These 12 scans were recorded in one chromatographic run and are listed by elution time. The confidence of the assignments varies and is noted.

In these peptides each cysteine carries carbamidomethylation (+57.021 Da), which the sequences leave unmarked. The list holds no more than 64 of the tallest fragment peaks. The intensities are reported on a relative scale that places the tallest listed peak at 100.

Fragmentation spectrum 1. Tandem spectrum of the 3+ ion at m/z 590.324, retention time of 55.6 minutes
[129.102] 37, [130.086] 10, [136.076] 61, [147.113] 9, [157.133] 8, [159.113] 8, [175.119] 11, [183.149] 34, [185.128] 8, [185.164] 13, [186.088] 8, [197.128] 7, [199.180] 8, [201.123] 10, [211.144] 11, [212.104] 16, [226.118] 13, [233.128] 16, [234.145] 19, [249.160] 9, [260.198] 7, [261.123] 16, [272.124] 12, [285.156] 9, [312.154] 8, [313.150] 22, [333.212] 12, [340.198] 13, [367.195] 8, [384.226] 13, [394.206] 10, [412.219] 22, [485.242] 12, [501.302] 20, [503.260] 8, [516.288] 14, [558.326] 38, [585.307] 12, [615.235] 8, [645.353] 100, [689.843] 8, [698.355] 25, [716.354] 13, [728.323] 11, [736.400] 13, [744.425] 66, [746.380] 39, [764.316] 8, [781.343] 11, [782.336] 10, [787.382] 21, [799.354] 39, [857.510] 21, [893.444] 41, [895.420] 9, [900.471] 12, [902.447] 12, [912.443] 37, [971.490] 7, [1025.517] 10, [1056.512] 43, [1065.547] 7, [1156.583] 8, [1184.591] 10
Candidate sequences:
1. LAN[+0.9840]GQQGEIIVSGPAVSK 85%
2. LANGQ[+0.9840]QGEIIVSGPAVSK 10%
Modified residues: deamidation on N3
Formula: C76H129N21O27
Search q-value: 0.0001
Source protein: D-alanine--D-alanyl carrier protein ligase (dltA, Q53526)
Position in protein: 346-363
Organism: Streptococcus mutans
Peak labels (top candidate): 645.35 -> y7+; 744.43 -> y8+; 799.35 -> b8+; 558.33 -> y6+; 129.10 -> y1-H2O+; 912.44 -> b9+; 313.15 -> int(SGPA); 857.51 -> y9+; 501.30 -> y5+; 234.15 -> y2+; 226.12 -> int(GPA); 485.24 -> b5+; 333.21 -> y3+; 781.34 -> b8-H2O+; 1025.52 -> b10+; 782.34 -> b8-NH3+; 130.09 -> y1-NH3+; 895.42 -> b9-NH3+; 147.11 -> y1+; 157.13 -> a2+; 185.13 -> b2+

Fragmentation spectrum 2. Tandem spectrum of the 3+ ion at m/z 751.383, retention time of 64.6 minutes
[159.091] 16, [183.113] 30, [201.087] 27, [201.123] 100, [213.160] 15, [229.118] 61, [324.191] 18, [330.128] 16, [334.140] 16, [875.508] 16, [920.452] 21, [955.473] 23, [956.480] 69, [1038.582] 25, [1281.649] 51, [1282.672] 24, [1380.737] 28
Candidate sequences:
1. EVIAEDDVVNEYETKLEKK via the M+1 peak 90%
Modified residues: none
Formula: C98H159N23O37
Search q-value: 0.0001
Source protein: Phosphate-specific transport system accessory protein PhoU (phoU, A0AAX1K416)
Position in protein: 45-63
Organism: Streptococcus mutans
Peak labels: 201.12 -> a2+; 229.12 -> b2+; 1380.74 -> y11+; 201.09 -> int(AE); 1038.58 -> y8+; 955.47 -> y16++; 324.19 -> b3-H2O+; 330.13 -> int(DDV); 213.16 -> int(VI)

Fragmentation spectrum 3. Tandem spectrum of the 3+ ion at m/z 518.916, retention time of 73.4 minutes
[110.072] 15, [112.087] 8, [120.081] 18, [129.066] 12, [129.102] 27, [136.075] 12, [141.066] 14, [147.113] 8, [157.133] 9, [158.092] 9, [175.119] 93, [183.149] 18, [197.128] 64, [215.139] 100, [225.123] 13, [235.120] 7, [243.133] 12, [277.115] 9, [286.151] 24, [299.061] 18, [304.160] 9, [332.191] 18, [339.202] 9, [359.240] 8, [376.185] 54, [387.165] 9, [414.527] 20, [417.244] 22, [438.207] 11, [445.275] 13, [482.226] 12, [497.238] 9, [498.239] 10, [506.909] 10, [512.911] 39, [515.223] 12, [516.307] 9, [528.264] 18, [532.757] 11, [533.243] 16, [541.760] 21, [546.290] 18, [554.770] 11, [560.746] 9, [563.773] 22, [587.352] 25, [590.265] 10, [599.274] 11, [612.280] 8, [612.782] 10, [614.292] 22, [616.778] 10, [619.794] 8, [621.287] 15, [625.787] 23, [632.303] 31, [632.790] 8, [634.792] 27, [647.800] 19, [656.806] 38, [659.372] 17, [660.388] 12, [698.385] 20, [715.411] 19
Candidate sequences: no peptide assigned

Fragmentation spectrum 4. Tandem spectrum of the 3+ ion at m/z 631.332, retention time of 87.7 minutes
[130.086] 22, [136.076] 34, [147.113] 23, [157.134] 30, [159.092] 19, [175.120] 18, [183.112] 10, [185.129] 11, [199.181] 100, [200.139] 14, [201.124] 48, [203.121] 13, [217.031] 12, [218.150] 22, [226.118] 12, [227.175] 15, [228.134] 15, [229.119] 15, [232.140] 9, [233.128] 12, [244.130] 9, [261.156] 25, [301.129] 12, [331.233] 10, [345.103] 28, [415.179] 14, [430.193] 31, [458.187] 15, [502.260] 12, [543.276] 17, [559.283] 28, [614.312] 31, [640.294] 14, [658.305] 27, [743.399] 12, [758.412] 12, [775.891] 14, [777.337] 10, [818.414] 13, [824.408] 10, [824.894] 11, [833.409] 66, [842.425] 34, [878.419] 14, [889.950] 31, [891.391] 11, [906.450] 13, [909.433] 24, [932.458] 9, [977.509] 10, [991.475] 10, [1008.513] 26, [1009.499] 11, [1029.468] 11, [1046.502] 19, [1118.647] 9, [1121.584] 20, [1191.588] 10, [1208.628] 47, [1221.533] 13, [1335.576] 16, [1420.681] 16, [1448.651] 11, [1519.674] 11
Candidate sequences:
1. IIDDNLSLVENAQNLAK with a sodium ion in place of a proton (+21.982 Da); the site is not settled 90%
Source protein: Peptidase O (pepO, Q8KSS9)
Position in protein: 395-411
Organism: Streptococcus mutans
Peak labels: 199.18 -> a2+; 833.41 -> y15++; 201.12 -> y2-NH3+; 1208.63 -> y11+; 430.19 -> int(DNLS); 889.95 -> y16++; 157.13 -> int(LA-CO); 345.10 -> int(DDN); 1008.51 -> y9+; 909.43 -> y8+; 147.11 -> y1+; 218.15 -> y2+; 130.09 -> y1-NH3+; 1121.58 -> y10+; 228.13 -> int(NL); 458.19 -> int(IDDN); 229.12 -> int(ID); 227.18 -> b2+; 200.14 -> y2-H2O+; 775.89 -> y14++; 758.41 -> y7+; 824.89 -> y15-NH3++; 185.13 -> int(LA); 824.41 -> y15-H2O++; 991.48 -> y9-NH3+; 331.23 -> y3+; 1191.59 -> y11-NH3+

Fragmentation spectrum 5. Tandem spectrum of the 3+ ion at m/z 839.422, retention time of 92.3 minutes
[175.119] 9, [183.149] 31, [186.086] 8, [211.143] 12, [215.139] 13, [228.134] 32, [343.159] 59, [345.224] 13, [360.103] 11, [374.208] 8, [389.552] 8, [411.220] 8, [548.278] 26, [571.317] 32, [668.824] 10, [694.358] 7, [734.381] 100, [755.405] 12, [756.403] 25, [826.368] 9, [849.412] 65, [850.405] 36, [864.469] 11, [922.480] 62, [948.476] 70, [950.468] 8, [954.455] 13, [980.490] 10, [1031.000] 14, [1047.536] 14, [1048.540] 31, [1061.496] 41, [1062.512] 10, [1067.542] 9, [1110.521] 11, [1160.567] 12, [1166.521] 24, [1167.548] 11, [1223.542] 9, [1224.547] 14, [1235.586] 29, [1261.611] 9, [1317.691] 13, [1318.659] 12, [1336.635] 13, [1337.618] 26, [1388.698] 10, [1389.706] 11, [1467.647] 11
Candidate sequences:
1. INDLTDPN[+0.9840]MLAHLLKYDSTQGR 20%
2. INDLTDPNMLAHLLKYDSTQGR via the M+1 peak 20%
3. other 60%
Peak labels (top candidate): 343.16 -> b3+; 228.13 -> b2+; 548.28 -> y5+; 1031.00 -> y18++; 1336.64 -> b12+; 954.46 -> y8+; 1317.69 -> y11+; 1110.52 -> b10-H2O+; 668.82 -> b12++; 980.49 -> y17++; 826.37 -> y7+; 1067.54 -> y9+; 175.12 -> y1+

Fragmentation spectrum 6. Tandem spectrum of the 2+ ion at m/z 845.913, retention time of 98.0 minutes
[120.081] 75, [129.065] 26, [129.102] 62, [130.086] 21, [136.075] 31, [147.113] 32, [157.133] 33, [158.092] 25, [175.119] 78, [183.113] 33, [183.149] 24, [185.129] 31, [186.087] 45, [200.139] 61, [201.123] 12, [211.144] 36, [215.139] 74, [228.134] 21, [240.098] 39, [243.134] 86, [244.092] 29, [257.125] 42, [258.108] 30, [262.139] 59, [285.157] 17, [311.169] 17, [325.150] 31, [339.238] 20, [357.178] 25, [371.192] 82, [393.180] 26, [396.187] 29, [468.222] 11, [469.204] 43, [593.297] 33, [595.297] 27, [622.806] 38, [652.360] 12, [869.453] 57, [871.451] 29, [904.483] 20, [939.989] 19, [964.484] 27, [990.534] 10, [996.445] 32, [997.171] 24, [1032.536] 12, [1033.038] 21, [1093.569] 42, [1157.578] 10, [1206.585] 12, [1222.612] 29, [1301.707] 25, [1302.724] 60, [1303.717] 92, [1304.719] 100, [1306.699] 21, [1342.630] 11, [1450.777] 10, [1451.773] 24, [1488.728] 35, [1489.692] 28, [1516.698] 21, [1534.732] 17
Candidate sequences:
1. ALFDEANVNPIYFR plus a sodium ion in place of a proton (+21.982 Da), site not determined 40%
2. other 60%
Peak labels: 175.12 -> y1+; 120.08 -> imm. F; 469.20 -> b4+; 1093.57 -> y9+; 157.13 -> a2+; 996.45 -> b9+; 136.08 -> imm. Y; 185.13 -> b2+; 1222.61 -> y10+; 1489.69 -> y12-NH3+; 158.09 -> y1-NH3+; 1516.70 -> b13+; 311.17 -> int(VNP); 285.16 -> int(ANV); 1206.59 -> b11+; 468.22 -> y3-NH3+; 1342.63 -> y11-NH3+

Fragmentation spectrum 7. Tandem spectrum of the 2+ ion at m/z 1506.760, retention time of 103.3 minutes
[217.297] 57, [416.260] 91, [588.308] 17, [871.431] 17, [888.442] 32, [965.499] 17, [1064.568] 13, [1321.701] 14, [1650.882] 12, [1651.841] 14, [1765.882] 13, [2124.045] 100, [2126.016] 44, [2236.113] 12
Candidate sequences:
1. KQIENFQPNFDVTETGVVTYIGDGIAR via the M+1 peak 90%
Modified residues: none
Formula: C134H207N35O44
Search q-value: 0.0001
Source protein: ATP synthase subunit alpha (atpA, P95787)
Position in protein: 14-40
Organism: Streptococcus mutans
Peak labels: 2124.05 -> y20+; 416.26 -> y4+; 888.44 -> b7+; 965.50 -> y9+; 871.43 -> b7-NH3+; 588.31 -> y6+; 1321.70 -> y13+; 1765.88 -> y17+; 1064.57 -> y10+

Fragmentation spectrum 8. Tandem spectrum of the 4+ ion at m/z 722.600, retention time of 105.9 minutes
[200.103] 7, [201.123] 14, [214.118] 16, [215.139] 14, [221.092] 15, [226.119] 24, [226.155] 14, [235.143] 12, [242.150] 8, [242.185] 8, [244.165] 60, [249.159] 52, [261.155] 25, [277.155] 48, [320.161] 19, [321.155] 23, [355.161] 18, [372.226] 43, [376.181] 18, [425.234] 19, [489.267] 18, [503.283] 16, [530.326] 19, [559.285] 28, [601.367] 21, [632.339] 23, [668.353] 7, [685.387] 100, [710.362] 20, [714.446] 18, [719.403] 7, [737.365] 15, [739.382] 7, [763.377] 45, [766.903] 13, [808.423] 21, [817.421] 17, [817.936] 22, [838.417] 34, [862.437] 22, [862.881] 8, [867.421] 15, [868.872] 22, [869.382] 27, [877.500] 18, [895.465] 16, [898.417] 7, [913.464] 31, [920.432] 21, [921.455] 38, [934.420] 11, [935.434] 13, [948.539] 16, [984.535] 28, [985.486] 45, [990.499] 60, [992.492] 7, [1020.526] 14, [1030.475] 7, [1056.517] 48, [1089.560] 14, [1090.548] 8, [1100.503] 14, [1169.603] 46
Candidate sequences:
1. GAGYVLKDQATNTYFSLVSDNTFLPK plus a calcium ion in place of two protons (+37.947 Da), site not determined 40%
2. other 60%
Peak labels: 244.17 -> y2+; 921.46 -> y8+; 869.38 -> b16-NH3++; 868.87 -> b16-H2O++; 920.43 -> y24+++; 1020.53 -> y9+; 226.16 -> y2-H2O+; 934.42 -> b17++; 719.40 -> y6+

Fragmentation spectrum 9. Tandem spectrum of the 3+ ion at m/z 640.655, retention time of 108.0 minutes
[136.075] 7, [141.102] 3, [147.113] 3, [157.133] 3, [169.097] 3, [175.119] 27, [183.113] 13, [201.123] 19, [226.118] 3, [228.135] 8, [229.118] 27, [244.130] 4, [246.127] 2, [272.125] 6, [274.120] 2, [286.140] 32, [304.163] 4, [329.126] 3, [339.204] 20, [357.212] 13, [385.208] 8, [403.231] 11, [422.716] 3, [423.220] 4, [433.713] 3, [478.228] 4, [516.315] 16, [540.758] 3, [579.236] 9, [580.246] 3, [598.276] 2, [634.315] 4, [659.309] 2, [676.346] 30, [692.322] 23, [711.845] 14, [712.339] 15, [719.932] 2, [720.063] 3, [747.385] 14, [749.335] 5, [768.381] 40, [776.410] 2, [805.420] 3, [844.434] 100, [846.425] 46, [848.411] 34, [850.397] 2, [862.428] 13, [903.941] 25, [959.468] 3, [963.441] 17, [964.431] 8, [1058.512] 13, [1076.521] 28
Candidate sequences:
1. LDGVINIDVDPACLVER, carrying a sodium ion in place of a proton (+21.982 Da) at an undetermined site 90%
Source protein: Adenylate kinase (adk, Q8DS33)
Position in protein: 108-124
Organism: Streptococcus mutans
Peak labels: 844.43 -> y7+; 846.43 -> y15++; 768.38 -> y13++; 286.14 -> b3+; 676.35 -> y5+; 1076.52 -> b10+; 175.12 -> y1+; 229.12 -> b2+; 903.94 -> y16++; 201.12 -> a2+; 516.32 -> y4+; 747.39 -> y6+; 711.85 -> y12++; 862.43 -> b8+; 357.21 -> a4+; 403.23 -> y3+; 228.14 -> int(IN); 385.21 -> b4+; 272.13 -> int(DGV); 304.16 -> y2+; 478.23 -> int(INID[+21.9819]); 959.47 -> y8+; 141.10 -> int(PA-CO); 422.72 -> y7++; 169.10 -> int(PA); 329.13 -> int(PAC); 598.28 -> y10++; 274.12 -> int(CL); 246.13 -> int(CL-CO)

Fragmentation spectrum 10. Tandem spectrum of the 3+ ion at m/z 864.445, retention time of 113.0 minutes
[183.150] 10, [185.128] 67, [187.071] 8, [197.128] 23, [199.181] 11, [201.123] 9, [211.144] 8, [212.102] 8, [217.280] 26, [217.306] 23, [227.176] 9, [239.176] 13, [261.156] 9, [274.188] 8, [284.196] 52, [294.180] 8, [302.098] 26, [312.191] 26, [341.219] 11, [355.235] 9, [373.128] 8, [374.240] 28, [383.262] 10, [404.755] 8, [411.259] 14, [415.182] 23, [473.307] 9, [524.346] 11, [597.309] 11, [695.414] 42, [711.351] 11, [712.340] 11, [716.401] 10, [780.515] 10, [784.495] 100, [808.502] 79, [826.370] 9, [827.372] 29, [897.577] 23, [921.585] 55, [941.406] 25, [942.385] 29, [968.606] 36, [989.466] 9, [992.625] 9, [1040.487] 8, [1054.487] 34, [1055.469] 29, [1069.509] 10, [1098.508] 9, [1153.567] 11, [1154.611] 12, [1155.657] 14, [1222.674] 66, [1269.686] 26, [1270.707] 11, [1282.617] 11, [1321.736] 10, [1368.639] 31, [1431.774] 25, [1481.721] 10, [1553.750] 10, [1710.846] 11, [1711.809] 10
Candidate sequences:
1. IAVLGPGSWGTALSQVLNDN[+0.9840]GHEVR 80%
2. IAVLGPGSWGTALSQVLN[+0.9840]DNGHEVR 15%
Source protein: Glycerol-3-phosphate dehydrogenase [NAD(P)+] (gpsA, Q93D83)
Position in protein: 6-30
Organism: Streptococcus mutans
Peak labels (top candidate): 185.13 -> b2+; 284.20 -> b3+; 695.41 -> b8+; 1054.49 -> y9+; 1368.64 -> y12+; 827.37 -> y7+; 941.41 -> y8+; 712.34 -> y6+; 341.22 -> int(QVL); 1153.57 -> y10+; 597.31 -> y5+; 1710.85 -> y16+; 1069.51 -> y20++; 1481.72 -> y13+; 274.19 -> y2+; 212.10 -> int(GPG)

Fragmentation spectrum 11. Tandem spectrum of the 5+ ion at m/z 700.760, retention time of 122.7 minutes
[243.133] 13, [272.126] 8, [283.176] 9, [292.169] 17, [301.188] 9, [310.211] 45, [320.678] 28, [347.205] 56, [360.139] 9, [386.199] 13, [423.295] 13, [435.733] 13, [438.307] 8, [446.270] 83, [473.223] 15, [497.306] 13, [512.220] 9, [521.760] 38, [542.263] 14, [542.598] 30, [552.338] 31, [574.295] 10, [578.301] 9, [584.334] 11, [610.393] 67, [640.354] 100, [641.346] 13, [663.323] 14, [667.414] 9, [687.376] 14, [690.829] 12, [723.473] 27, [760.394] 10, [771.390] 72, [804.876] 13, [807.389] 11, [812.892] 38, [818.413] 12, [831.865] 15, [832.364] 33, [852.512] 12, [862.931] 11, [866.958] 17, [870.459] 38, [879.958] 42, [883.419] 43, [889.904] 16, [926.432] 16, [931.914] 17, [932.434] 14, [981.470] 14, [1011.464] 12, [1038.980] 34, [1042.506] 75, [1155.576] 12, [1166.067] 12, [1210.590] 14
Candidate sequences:
1. TAKPVILEPMMLVTITVPEENLGDVMGHVTAR with a potassium ion in place of a proton (+37.956 Da) (unlocalised) 90%
Source protein: Elongation factor G (fusA, Q8DVV4)
Position in protein: 594-625
Organism: Streptococcus mutans
Peak labels: 640.35 -> y6+; 446.27 -> y4+; 1042.51 -> y10+; 771.39 -> y7+; 610.39 -> b6+; 347.21 -> y3+; 310.21 -> int(PVI); 883.42 -> y24+++; 521.76 -> y10++; 870.46 -> y8+; 1038.98 -> y19++; 552.34 -> int(PVILE); 320.68 -> y6++; 723.47 -> b7+; 292.17 -> y5++; 931.91 -> y17++; 926.43 -> y25+++; 473.22 -> int(PMML); 831.87 -> y15++; 1210.59 -> y22++; 423.30 -> int(PVIL); 435.73 -> y8++; 497.31 -> b5+; 386.20 -> y7++; 243.13 -> int(LE); 690.83 -> y13-H2O++; 1155.58 -> y11+; 852.51 -> b8+; 807.39 -> y22+++; 360.14 -> int(PMM); 301.19 -> b3+; 283.18 -> b3-H2O+; 578.30 -> y11++; 438.31 -> int(KPVI); 272.13 -> int(GDV)

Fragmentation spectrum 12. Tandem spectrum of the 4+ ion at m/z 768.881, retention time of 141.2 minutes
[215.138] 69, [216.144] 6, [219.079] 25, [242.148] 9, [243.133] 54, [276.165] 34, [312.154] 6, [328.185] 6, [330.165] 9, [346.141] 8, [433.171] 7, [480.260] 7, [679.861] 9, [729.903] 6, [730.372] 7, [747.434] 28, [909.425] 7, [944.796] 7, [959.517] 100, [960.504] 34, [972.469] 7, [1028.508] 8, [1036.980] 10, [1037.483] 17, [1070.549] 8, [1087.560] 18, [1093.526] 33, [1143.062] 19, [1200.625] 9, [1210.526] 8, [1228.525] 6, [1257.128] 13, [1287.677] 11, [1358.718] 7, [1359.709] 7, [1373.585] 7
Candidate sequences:
1. IESMVDLVIEADDYVASIQPDKTIETR with a sodium ion in place of a proton (+21.982 Da); the site is not settled 90%
Source protein: Sua5/YciO/YrdC/YwlC family protein (IGS65_001690, A0AAX1K366)
Position in protein: 173-199
Organism: Streptococcus mutans
Peak labels: 959.52 -> y8+; 215.14 -> a2+; 243.13 -> b2+; 276.17 -> y2+; 1093.53 -> y19++; 747.43 -> y6+; 219.08 -> int(SM); 1143.06 -> y20++; 1087.56 -> y9+; 1037.48 -> y18++ iso1; 1257.13 -> y22++; 1287.68 -> y11+; 1036.98 -> y18++; 1200.63 -> b11+; 330.17 -> b3+; 242.15 -> int(IQ); 679.86 -> y12++; 1070.55 -> y9-NH3+; 346.14 -> int(MVD); 1358.72 -> y12+; 972.47 -> y17++; 480.26 -> y8++; 433.17 -> int(SMVD); 328.19 -> int(VDL); 312.15 -> b3-H2O+

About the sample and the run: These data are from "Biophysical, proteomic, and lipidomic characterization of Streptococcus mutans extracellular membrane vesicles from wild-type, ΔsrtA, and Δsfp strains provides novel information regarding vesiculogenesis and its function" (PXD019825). The sample was prepared from Streptococcus mutans serotype C. Conditions of this sample: material: cytoplasmic membrane; medium: Terleckyj defined medium; genotype: srtA deletion. The peptides come from proteins digested with trypsin. The data come from Q Exactive HF.